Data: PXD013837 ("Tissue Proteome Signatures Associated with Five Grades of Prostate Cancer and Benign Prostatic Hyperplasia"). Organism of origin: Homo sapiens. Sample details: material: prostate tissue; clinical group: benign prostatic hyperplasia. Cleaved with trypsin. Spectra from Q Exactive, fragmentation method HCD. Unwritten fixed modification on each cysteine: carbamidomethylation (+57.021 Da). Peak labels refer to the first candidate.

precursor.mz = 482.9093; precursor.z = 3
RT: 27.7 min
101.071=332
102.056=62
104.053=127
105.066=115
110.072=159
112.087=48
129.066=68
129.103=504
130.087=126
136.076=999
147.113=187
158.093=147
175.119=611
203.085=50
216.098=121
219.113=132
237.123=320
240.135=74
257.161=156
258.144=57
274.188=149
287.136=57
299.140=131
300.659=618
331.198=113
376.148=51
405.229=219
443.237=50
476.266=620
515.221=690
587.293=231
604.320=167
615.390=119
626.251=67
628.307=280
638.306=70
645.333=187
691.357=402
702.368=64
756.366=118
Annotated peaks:
175.12 → y1
274.19 → y2
405.23 → y3
476.27 → y4
604.32 → y5
691.36 → y6
515.22 → b5
628.31 → b6
756.37 → b7
158.09 → y1-17
257.16 → y2-17
587.29 → y5-17
203.09 → int AM
216.10 → int QS
287.14 → int SQA
101.07 → immonium Q
102.06 → immonium E
104.05 → immonium M
112.09 → immonium R-17
Proposed peptide: GERGDLQSQAMVR (99%)
Molecular formula: C57H99N21O21S
Error: +1.1 ppm
Matched intensity: 52%
Bonds covered: 8 of 12
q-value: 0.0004
From protein: Collagen alpha-1(XIV) chain (COL14A1, Q05707)
Protein's organism: Homo sapiens